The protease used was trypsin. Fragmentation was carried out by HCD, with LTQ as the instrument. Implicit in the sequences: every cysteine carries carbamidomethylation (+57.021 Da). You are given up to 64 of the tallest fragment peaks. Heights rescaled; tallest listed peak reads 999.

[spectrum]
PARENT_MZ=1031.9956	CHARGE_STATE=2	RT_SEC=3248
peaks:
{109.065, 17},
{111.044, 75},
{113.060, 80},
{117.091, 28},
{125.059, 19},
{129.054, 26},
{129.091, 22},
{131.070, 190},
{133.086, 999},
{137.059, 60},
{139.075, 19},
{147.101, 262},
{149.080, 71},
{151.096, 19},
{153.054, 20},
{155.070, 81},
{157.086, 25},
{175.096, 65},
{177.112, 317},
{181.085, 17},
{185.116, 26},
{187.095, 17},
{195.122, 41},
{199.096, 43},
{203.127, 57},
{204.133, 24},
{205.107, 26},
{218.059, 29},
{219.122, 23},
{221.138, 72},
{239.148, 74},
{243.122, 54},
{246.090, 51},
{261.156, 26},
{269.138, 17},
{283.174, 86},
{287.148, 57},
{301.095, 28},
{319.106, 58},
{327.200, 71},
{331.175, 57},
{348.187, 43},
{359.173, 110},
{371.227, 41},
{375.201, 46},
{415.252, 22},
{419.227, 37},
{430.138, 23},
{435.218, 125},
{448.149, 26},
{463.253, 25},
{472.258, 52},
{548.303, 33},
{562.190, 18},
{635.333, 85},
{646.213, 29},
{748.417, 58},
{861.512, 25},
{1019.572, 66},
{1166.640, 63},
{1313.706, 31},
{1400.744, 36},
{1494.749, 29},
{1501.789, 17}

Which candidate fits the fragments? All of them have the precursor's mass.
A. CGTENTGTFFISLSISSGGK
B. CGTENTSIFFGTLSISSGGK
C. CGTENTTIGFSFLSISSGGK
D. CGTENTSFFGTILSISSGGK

D: CGTENTSFFGTILSISSGGK.

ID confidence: very strong
Annotation: 204.13 y2; 218.06 b2; 261.16 y3; 301.10 b3-H2O; 319.11 b3; 348.19 y4; 430.14 b4-H2O; 435.22 y5; 448.15 b4; 548.30 y6; 562.19 b5; 635.33 y7; 646.21 b6-NH3; 748.42 y8; 1019.57 y11; 1166.64 y12; 1313.71 y13; 1400.74 y14; 1501.79 y15